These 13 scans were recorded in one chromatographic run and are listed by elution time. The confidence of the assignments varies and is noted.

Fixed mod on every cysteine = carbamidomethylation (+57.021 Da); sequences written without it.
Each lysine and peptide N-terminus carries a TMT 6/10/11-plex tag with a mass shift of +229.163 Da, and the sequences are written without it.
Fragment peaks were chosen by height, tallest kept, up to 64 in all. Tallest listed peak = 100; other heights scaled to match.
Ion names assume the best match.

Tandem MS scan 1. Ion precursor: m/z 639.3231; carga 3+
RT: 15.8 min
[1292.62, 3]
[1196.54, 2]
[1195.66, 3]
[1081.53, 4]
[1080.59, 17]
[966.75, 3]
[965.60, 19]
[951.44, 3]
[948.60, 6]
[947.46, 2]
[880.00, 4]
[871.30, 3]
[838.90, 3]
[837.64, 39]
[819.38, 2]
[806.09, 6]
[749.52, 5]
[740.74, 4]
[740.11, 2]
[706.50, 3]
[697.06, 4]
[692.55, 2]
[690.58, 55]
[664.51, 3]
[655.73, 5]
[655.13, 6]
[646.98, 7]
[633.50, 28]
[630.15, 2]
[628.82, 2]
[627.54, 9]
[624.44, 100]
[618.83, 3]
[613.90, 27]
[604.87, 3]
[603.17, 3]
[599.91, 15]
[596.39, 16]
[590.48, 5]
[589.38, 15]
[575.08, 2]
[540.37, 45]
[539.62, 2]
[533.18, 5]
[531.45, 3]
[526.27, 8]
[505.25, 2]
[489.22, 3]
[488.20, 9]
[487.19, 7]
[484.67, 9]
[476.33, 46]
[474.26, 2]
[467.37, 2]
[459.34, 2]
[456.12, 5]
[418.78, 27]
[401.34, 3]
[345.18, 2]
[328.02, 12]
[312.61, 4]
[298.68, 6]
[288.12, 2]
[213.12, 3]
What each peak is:
y2	288.12
y3	401.34
b5²⁺	418.78
a2	459.34
b6²⁺	476.33
b2	487.19
y4	488.20
y4 M+1	489.22
b7²⁺	540.37
y5	589.38
y5 M+1	590.48
a3	596.39
b8²⁺	613.90
b3	624.44
p-H2O³⁺	633.50
y11²⁺	646.98
b9²⁺	664.51
y6	690.58
y7	837.64
y8-NH3	948.60
b6	951.44
y8	965.60
y8 M+1	966.75
y9	1080.59
y9 M+1	1081.53
y10	1195.66
y10 M+1	1196.54
y11	1292.62
Potential peptides:
  PCHPDDQFTTSILR: 99%

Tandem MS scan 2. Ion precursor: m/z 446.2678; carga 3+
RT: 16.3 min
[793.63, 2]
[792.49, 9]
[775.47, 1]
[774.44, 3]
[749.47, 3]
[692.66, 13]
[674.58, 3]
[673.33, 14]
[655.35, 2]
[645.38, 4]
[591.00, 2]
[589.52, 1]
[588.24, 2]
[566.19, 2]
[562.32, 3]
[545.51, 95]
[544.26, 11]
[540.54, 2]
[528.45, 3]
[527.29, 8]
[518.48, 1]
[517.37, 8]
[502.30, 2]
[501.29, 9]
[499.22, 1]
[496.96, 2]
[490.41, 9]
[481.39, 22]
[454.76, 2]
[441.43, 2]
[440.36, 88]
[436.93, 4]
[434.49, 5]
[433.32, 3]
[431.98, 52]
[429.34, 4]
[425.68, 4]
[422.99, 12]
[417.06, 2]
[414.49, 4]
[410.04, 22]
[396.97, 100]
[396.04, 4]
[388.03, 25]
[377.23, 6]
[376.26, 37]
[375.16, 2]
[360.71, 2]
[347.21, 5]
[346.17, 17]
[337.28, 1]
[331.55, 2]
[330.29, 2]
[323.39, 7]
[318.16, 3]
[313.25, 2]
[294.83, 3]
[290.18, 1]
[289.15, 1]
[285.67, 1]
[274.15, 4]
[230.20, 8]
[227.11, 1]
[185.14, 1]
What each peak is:
y4²⁺	323.39
y1	376.26
y1 M+1	377.23
y5²⁺	396.97
y2-H2O	429.34
p-H2O³⁺	440.36
b7²⁺	481.39
a3	517.37
b3-H2O	527.29
b3-H2O M+1	528.45
y3-H2O	544.26
b3	545.51
y3	562.32
y4	645.38
b4	692.66
y5	792.49
y5 M+1	793.63
Potential peptides:
  TTIFT(-h2o)DAK: 80%
  TTIFTD(-h2o)AK: 5%
Too few site-determining ions to place the modification firmly.

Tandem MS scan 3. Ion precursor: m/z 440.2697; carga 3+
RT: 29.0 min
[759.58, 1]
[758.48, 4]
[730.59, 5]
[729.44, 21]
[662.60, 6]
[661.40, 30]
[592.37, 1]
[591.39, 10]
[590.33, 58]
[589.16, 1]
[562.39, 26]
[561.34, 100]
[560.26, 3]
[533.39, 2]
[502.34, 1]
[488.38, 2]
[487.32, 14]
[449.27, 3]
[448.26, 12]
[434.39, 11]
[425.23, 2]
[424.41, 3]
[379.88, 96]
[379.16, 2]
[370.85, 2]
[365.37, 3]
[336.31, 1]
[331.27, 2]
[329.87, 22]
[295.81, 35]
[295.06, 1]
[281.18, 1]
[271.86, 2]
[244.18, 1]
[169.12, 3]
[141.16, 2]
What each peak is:
y3²⁺	295.81
b4²⁺	329.87
b5²⁺	365.37
y5²⁺	379.88
p-H2O³⁺	434.39
b2	448.26
b2 M+1	449.27
a3	533.39
b3	561.34
b3 M+1	562.39
y3	590.33
y3 M+1	591.39
y4	661.40
b5	729.44
b5 M+1	730.59
y5	758.48
y5 M+1	759.58
Potential peptides:
  AFLPAMT(-h2o)K: 90%

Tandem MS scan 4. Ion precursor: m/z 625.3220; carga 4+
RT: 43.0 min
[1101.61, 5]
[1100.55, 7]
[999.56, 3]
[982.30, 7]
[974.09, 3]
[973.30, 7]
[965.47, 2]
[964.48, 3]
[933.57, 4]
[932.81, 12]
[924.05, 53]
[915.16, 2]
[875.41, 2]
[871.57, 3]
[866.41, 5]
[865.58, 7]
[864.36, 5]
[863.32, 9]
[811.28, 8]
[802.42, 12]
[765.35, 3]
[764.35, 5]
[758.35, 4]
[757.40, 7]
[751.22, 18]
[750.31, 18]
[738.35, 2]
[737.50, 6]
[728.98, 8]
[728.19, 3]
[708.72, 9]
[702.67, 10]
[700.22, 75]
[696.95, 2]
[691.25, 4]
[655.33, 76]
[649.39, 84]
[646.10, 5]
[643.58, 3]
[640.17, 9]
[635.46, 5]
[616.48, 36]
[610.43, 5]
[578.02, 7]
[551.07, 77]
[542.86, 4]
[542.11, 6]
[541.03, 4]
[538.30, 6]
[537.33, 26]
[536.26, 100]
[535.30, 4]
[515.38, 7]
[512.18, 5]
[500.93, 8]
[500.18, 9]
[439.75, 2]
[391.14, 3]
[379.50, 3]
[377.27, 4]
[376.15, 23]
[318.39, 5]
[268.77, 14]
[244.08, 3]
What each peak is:
y2²⁺	268.77
y1	376.15
y1 M+1	377.27
b7²⁺	500.18
b3	515.38
y2	536.26
y2 M+1	537.33
b8²⁺	551.07
y3	635.46
y9²⁺	700.22
b11²⁺	737.50
y4	750.31
b5	757.40
b5 M+1	758.35
b14²⁺	932.81
b7	999.56
b8	1100.55
b8 M+1	1101.61
Potential peptides:
  DGLLENQTPEFFQDVCK: 99%

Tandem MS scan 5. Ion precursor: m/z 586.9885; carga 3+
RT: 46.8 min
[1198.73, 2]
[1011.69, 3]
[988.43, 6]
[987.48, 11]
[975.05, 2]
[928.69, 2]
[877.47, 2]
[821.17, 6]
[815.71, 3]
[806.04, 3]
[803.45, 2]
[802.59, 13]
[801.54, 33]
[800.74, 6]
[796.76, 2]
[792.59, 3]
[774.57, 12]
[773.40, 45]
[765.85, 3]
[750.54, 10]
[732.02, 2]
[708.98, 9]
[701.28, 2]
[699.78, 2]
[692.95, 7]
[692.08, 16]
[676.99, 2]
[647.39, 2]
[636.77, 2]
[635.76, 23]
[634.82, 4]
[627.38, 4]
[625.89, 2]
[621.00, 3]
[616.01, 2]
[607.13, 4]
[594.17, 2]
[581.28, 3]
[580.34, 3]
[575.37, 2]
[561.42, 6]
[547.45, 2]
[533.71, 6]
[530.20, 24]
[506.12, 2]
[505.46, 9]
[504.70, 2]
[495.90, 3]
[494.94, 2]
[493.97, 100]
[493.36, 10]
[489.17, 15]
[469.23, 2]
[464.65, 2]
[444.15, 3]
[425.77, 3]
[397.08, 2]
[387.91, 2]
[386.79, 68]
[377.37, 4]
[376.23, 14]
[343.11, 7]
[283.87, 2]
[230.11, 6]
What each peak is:
b1	343.11
y1	376.23
y1 M+1	377.37
b5²⁺	386.79
y5²⁺	444.15
y2	489.17
y6²⁺	493.97
b7²⁺	505.46
b3	561.42
b9²⁺	635.76
b10²⁺	692.08
y10²⁺	708.98
y4	750.54
b5	773.40
b5 M+1	774.57
y8	1198.73
Potential peptides:
  ISMPDVDFNLK plus a sodium ion in place of a proton (+21.982 Da), site not determined: 90%

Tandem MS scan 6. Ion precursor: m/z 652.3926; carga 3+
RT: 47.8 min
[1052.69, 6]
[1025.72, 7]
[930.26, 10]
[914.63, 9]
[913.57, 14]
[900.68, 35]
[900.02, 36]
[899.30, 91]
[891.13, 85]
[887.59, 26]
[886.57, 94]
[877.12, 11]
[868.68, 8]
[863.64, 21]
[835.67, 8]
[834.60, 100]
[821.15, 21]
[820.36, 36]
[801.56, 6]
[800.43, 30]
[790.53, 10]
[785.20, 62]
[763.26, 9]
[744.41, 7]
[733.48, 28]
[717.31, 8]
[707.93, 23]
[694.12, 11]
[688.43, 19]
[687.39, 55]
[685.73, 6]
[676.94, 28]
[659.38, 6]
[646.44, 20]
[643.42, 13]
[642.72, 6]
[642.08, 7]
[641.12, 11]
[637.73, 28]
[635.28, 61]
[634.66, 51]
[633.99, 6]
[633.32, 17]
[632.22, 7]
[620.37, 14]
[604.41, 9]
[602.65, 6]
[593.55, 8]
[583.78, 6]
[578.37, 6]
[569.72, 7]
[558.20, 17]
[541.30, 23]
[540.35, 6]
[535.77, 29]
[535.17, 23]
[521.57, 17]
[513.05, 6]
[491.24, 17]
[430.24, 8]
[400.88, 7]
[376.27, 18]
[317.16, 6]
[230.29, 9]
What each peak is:
b1	317.16
b2	430.24
b7²⁺	535.77
b3-H2O	540.35
y5	541.30
b3	558.20
y10²⁺	578.37
b8²⁺	583.78
y11²⁺	635.28
p-H2O³⁺	646.44
a4	659.38
b4	687.39
y6	688.43
b10²⁺	707.93
b12²⁺	785.20
b5	800.43
b5 M+1	801.56
y14²⁺	820.36
b13²⁺	834.60
y8	886.57
y8 M+1	887.59
b14²⁺	891.13
b6	913.57
b6 M+1	914.63
b7-NH3	1052.69
Potential peptides:
  SLQELLRPTFPGVIR: 99%

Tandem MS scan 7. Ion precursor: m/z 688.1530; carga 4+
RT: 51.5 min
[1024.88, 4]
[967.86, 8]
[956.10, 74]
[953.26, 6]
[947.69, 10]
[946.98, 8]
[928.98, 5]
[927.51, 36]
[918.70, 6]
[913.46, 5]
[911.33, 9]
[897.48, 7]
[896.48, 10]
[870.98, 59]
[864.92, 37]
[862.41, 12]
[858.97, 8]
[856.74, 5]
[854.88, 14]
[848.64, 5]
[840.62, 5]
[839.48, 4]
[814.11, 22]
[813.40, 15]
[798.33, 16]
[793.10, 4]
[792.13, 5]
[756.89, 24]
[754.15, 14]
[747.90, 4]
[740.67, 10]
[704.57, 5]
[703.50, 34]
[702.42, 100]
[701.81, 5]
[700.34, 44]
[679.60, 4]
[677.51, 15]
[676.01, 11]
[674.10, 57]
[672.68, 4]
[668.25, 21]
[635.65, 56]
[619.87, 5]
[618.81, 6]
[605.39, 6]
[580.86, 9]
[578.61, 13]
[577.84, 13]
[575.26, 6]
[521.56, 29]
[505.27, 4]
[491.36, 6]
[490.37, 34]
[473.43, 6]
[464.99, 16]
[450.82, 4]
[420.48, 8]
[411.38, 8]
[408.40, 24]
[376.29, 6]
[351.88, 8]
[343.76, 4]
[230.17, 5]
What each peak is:
b2²⁺	343.76
y4²⁺	351.88
y1	376.29
b3²⁺	408.40
y5²⁺	420.48
b4²⁺	464.99
y2	490.37
y2 M+1	491.36
y7²⁺	505.27
b5²⁺	521.56
b6²⁺	577.84
y3	605.39
b7²⁺	635.65
b8²⁺	700.34
y4	702.42
y4 M+1	703.50
b16³⁺	754.15
b9²⁺	756.89
y12²⁺	798.33
b10²⁺	813.40
y5	839.48
y13²⁺	854.88
b11²⁺	870.98
y6	896.48
y6 M+1	897.48
b12²⁺	927.51
b13-H2O²⁺	946.98
b13²⁺	956.10
y15²⁺	967.86
Potential peptides:
  KVEIIIDELNN(deam)LGHPDNK: 55%
  KVEIIIDELN(deam)NLGHPDNK: 30%
  something unlisted: 15%

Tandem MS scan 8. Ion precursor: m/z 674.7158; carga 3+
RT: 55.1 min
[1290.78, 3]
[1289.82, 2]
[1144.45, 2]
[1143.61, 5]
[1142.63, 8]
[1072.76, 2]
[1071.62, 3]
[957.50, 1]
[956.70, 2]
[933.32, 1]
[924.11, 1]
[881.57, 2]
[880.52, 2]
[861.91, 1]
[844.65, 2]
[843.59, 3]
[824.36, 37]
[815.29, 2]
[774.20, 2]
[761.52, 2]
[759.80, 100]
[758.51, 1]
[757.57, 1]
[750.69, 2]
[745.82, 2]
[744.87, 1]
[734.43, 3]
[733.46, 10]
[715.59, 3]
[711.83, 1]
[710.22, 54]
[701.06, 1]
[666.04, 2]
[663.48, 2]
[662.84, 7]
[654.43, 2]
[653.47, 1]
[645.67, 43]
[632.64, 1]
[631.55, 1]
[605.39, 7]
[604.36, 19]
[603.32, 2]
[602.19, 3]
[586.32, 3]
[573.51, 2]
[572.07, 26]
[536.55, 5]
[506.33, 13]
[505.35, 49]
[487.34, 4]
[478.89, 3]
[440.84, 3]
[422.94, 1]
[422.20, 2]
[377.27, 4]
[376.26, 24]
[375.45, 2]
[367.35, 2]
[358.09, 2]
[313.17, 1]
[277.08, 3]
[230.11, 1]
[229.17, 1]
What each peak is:
y4²⁺	367.35
y1	376.26
y1 M+1	377.27
y5²⁺	440.84
b6²⁺	478.89
y2-H2O	487.34
y2	505.35
y2 M+1	506.33
b7²⁺	536.55
b8²⁺	572.07
y3-H2O	586.32
y3	604.36
y3 M+1	605.39
b9²⁺	645.67
b10²⁺	710.22
b4	715.59
y4	733.46
y4 M+1	734.43
b11²⁺	759.80
b12²⁺	824.36
b5	843.59
b5 M+1	844.65
y5	880.52
b6	956.70
b6 M+1	957.50
b7	1071.62
b7 M+1	1072.76
b8	1142.63
b8 M+1	1143.61
y9-NH3	1290.78
Potential peptides:
  PFQLQLDAFEVEK: 99%

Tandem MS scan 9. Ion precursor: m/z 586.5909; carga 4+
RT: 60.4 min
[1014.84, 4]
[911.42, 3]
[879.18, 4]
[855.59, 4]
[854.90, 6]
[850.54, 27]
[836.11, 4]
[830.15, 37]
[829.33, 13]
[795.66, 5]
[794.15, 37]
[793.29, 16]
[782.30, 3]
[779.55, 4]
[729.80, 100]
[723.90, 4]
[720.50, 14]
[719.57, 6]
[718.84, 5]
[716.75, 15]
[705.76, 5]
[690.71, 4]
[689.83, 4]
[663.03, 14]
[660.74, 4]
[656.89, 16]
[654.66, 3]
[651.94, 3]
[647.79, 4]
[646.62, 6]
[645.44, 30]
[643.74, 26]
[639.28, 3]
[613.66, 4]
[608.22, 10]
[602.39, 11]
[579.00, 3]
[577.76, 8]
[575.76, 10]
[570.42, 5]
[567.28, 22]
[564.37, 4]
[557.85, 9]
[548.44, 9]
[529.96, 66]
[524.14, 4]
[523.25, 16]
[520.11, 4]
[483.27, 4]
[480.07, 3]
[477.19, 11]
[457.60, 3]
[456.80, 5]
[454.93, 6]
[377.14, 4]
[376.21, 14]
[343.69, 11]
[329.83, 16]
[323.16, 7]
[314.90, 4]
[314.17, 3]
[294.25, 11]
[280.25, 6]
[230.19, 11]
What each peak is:
b1²⁺	294.25
b2²⁺	343.69
y1	376.21
y1 M+1	377.14
y2	477.19
y3	548.44
y4	645.44
y4 M+1	646.62
y10²⁺	716.75
b9²⁺	793.29
y12²⁺	829.33
y13²⁺	879.18
Potential peptides:
  KVPELMEMFLPATK plus a sodium ion in place of a proton (+21.982 Da), site not determined: 90%

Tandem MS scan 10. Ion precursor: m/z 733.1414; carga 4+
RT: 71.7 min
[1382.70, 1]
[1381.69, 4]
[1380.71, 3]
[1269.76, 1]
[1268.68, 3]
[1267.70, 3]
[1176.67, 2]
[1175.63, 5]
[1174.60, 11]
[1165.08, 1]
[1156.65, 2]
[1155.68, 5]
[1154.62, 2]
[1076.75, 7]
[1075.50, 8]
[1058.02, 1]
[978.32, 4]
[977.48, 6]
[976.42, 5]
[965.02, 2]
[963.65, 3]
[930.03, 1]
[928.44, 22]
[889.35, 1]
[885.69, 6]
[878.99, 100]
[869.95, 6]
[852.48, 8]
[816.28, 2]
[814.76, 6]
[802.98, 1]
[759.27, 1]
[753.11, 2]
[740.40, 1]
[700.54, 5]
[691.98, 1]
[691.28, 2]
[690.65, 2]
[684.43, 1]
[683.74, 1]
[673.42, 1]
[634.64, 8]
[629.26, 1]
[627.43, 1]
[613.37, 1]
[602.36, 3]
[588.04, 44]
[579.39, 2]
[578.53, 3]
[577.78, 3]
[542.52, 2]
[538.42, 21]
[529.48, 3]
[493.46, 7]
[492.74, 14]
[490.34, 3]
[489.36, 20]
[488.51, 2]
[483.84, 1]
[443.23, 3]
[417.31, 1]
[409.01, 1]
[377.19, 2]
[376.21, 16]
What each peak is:
y1	376.21
y1 M+1	377.19
y2	489.36
y2 M+1	490.34
y8²⁺ or b8²⁺	538.42
y9²⁺	588.04
y3	602.36
b12-H2O²⁺	691.28
b12²⁺	700.54
b17²⁺ or y17²⁺	928.44
b18²⁺	963.65
b7	976.42
y18²⁺	977.48
b8	1075.50
b22-H2O²⁺	1155.68
b9	1174.60
b9 M+1	1175.63
b12-H2O	1381.69
b12-H2O M+1	1382.70
Potential peptides:
  N(deam)AIDDGCVVPGAGAVEVAMAEALIK: 90%

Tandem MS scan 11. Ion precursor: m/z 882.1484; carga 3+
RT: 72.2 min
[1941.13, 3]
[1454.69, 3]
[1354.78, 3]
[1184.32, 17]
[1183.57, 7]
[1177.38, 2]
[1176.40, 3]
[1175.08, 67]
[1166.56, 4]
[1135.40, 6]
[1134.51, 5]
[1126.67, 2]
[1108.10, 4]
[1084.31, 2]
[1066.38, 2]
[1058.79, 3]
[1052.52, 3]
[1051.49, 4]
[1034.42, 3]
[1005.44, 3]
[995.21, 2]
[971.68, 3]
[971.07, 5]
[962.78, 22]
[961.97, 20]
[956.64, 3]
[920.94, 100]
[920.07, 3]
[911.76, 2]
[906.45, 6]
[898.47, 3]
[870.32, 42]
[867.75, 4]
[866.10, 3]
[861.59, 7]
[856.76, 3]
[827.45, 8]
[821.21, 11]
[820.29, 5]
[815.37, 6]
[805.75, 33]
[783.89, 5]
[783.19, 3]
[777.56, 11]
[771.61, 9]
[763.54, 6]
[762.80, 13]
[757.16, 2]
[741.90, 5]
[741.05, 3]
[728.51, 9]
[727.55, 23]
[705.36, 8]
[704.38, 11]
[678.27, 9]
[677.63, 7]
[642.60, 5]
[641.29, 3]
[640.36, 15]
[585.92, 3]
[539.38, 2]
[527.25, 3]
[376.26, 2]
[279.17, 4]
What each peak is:
y2	279.17
b11²⁺	678.27
y6	704.38
b12²⁺	727.55
b13²⁺	762.80
y7	805.75
b15²⁺	870.32
y8	906.45
b16²⁺	920.94
b17-H2O²⁺	961.97
b17²⁺	971.07
y9	1005.44
b21-H2O²⁺	1175.08
b21²⁺	1183.57
b11	1354.78
b17	1941.13
Potential peptides:
  ELGLVDGQELAVADVTTPQTVLF: 90%

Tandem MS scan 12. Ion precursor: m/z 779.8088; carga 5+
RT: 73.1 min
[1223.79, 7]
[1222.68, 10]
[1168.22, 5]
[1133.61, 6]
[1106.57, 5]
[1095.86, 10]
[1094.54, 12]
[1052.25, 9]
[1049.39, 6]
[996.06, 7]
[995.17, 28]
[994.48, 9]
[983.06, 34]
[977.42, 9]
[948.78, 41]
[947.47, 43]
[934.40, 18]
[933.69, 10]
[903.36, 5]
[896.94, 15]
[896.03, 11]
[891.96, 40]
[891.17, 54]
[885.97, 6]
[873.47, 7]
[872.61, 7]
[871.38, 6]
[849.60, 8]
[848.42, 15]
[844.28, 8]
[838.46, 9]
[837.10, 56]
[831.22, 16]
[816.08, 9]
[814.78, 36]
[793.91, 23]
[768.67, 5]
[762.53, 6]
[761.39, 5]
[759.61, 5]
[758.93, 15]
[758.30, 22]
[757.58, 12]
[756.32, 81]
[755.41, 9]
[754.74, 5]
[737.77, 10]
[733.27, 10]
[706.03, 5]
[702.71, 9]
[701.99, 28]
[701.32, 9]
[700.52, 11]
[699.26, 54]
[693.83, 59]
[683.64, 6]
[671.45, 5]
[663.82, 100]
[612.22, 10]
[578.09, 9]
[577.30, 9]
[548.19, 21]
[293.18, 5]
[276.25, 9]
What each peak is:
y10²⁺	577.30
y13²⁺	699.26
b4	733.27
y15²⁺	837.10
y7	844.28
b5	848.42
b5 M+1	849.60
y16²⁺	872.61
y23³⁺	891.17
b12²⁺	896.03
y24³⁺	933.69
b6	947.47
y18²⁺	994.48
b7	1094.54
b8	1222.68
b8 M+1	1223.79
Potential peptides:
  LYNLDVFQYELYNPM(ox)ALYGSVPVLLAHNPHR isolated at M+3: 50%
  LYNLDVFQYELYN(deam)PM(ox)ALYGSVPVLLAHNPHR isolated at M+2: 15%
  LYNLDVFQ(deam)YELYNPM(ox)ALYGSVPVLLAHNPHR isolated at M+2: 10%
  something unlisted: 25%
Deamidation and a 13C precursor both add about 1 Da.

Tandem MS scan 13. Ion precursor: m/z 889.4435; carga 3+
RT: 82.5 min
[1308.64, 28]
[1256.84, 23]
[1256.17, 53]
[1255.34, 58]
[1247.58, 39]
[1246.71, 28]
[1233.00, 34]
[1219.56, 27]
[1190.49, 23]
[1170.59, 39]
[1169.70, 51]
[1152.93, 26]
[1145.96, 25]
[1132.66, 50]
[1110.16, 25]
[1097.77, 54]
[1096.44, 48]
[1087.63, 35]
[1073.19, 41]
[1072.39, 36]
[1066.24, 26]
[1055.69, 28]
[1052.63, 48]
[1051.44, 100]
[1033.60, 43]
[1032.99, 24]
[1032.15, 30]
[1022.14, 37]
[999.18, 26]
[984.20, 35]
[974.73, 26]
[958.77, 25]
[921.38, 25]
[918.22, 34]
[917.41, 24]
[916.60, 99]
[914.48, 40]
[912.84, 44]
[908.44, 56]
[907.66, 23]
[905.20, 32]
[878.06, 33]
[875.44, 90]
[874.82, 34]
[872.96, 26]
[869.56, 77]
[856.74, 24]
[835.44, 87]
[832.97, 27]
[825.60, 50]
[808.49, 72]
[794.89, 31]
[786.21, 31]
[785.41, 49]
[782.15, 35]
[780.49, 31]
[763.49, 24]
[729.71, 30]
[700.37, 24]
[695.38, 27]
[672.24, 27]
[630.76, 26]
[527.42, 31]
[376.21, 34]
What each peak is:
b11²⁺	808.49
y6	825.60
b5	835.44
b12²⁺	856.74
y14-H2O²⁺	907.66
y14²⁺	916.60
b13²⁺	921.38
y8	1051.44
y8 M+1	1052.63
y17²⁺	1096.44
y18²⁺	1169.70
b17²⁺	1190.49
b18²⁺	1246.71
Potential peptides:
  VFIMDNCEELIPEYLNFIR with a sodium ion in place of a proton (+21.982 Da); the site is not settled: 40%
  something unlisted: 60%

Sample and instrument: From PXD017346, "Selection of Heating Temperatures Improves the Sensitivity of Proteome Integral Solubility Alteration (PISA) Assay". The specimen is from Homo sapiens. Sample conditions: material: cell line lysate. Peptides were produced with trypsin as the protease. For these measurements the instrument was Orbitrap Fusion and fragmentation was done by CID. Fragment masses are of low resolution, good to about 0.5 m/z.